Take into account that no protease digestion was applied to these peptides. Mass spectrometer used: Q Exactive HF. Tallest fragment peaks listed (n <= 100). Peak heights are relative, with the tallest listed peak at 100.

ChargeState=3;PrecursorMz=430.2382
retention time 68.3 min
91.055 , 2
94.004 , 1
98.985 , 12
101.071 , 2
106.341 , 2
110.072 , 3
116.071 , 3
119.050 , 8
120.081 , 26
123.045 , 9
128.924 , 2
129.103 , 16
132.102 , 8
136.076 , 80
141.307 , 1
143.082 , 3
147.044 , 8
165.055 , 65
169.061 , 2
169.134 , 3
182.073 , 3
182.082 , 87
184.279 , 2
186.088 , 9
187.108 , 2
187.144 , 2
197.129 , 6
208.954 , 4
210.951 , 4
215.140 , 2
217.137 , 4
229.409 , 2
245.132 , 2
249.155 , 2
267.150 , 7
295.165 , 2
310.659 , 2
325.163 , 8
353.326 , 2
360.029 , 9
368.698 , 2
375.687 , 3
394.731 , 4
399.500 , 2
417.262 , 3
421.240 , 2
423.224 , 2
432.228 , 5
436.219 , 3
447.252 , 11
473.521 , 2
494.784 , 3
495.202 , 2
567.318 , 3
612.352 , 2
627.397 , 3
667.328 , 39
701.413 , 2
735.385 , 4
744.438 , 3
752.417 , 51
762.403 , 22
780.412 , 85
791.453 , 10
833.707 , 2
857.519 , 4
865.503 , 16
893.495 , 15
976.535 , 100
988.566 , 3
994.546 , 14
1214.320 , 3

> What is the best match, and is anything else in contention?
GQHRSTIITLY [almost certain, 99%]

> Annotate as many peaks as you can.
[(182.08, "y1 +Y"), (295.17, "y2 +L"), (186.09, "b2 +GQ"), (667.33, "b6"), (780.41, "b7 +I"), (893.50, "b8 +I"), (447.25, "b8++"), (994.55, "b9 +T"), (169.06, "b2-NH3"), (325.16, "b6-H2O++"), (762.40, "b7-H2O"), (976.54, "b9-H2O"), (752.42, "a7"), (865.50, "a8"), (187.14, "internal TI-CO"), (197.13, "internal TI-H2O"), (215.14, "internal TI"), (101.07, "Imm-Q"), (110.07, "Imm-H"), (136.08, "Imm-Y")]

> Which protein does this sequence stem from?
Equilibrative nucleobase transporter 1 (SLC43A3, Q8NBI5), residues 152 to 162.

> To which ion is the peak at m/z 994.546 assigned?
The ion at m/z 994.546 is b9, corresponding to the first 9 residues (GQHRSTIIT), charge 1+.